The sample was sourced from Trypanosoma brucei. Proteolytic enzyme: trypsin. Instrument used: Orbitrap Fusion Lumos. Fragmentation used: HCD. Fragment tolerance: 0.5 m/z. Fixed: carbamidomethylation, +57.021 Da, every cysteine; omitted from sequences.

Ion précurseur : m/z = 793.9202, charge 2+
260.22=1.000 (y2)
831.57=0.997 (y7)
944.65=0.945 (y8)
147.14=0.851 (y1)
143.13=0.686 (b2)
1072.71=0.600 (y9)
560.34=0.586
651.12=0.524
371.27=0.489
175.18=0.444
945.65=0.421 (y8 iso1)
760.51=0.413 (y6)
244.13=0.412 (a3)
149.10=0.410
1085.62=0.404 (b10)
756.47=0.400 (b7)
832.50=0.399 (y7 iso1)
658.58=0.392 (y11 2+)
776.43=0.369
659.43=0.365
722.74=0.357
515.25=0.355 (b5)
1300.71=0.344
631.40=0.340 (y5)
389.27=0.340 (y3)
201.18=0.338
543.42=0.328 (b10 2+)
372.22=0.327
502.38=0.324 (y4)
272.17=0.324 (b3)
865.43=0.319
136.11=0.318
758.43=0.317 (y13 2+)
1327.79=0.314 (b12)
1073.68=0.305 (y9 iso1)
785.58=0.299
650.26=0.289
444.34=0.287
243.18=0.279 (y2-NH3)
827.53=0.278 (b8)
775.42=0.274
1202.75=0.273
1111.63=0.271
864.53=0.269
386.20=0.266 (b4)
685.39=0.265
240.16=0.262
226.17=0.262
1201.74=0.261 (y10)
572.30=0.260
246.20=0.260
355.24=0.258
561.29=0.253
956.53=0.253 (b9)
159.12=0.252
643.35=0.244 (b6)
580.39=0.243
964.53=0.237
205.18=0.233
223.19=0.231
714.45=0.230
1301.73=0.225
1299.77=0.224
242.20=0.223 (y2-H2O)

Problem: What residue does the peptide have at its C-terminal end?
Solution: Lysine, symbol K.

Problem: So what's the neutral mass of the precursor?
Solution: From (m/z − 1.00728) × 2 we get 1585.826 Da.

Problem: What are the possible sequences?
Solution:
- AAENEKLAEELELK, 99%

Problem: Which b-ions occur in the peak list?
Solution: b2, b3, b4, b5, b6, b7, b8, b9, b10 and b12.

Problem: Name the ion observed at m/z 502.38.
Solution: You are looking at y4 at m/z 502.38, which corresponds to the last 4 residues (LELK), charge 1+.